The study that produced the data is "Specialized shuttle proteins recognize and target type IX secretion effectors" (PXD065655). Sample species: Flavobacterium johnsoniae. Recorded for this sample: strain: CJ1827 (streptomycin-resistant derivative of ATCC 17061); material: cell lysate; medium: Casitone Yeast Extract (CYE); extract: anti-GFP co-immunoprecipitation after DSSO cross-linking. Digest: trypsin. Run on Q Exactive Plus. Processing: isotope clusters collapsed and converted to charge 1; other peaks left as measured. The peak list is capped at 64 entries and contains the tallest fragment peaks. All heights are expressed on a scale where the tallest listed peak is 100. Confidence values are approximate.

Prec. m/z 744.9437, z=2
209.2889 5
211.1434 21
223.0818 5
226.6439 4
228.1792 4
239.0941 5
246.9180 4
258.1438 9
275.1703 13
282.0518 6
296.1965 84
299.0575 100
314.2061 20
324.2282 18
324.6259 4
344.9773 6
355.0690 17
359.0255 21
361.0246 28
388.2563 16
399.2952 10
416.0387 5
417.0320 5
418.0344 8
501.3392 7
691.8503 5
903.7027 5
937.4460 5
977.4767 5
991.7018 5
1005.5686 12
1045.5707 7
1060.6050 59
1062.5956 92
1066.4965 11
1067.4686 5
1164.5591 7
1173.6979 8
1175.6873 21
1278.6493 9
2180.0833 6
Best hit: ISLIGSNLW[+3.9949]IIQK
Conf.: very likely
Elemental formula: C69H117N17O19
Monoisotopic mass: 1487.8712 Da
Precursor mass error: +1.1 ppm
Explained intensity: 41%
Bond coverage: 6 of 12
Protein's organism: Flavobacterium johnsoniae
Order not shown by the fragments: I1-L3, S6-W9, Q12-K13
Fragment assignments: 258.14 (y2-NH3); 275.17 (y2); 296.20 (b3-H2O); 314.21 (b3); 388.26 (y3); 501.34 (y4); 1005.57 (y8); 1045.57 (y9-NH3); 1062.60 (y9); 1175.69 (y10)